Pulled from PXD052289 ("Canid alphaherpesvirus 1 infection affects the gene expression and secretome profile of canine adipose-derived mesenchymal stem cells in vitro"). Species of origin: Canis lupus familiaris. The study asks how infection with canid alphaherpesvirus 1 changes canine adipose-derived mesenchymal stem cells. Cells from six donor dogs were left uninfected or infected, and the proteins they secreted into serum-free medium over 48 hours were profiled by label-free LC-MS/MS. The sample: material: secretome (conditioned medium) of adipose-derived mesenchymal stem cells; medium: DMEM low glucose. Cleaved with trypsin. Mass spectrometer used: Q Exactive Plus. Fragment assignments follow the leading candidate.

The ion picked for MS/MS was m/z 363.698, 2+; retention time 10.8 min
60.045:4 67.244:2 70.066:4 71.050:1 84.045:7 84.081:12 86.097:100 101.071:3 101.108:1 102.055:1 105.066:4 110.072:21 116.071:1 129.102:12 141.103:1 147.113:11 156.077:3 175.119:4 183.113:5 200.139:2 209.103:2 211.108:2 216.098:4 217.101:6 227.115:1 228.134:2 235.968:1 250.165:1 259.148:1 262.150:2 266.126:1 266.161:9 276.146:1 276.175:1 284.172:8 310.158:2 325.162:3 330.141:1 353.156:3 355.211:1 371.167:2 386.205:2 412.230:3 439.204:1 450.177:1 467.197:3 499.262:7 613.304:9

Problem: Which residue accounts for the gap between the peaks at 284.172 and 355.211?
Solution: The gap is 71.039, which matches alanine (A), residue mass 71.037.

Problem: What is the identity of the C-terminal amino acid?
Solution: Lysine, symbol K.

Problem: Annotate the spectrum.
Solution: {"147.113": "y1 +K", "284.172": "y2 +H", "355.211": "y3 +A", "412.230": "y4 +G", "499.262": "y5 +S", "613.304": "y6 +N", "228.134": "b2 +IN", "129.102": "y1-H2O", "266.161": "y2-H2O", "211.108": "b2-NH3", "200.139": "a2", "209.103": "AH internal", "216.098": "SGA internal", "266.126": "GAH internal", "330.141": "NSGA internal", "353.156": "SGAH internal", "60.045": "imm(S)", "84.081": "imm(K-NH3)", "86.097": "imm(L/I)", "101.108": "imm(K)", "110.072": "imm(H)"}

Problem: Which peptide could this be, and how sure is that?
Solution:
  INSGAHK - 99%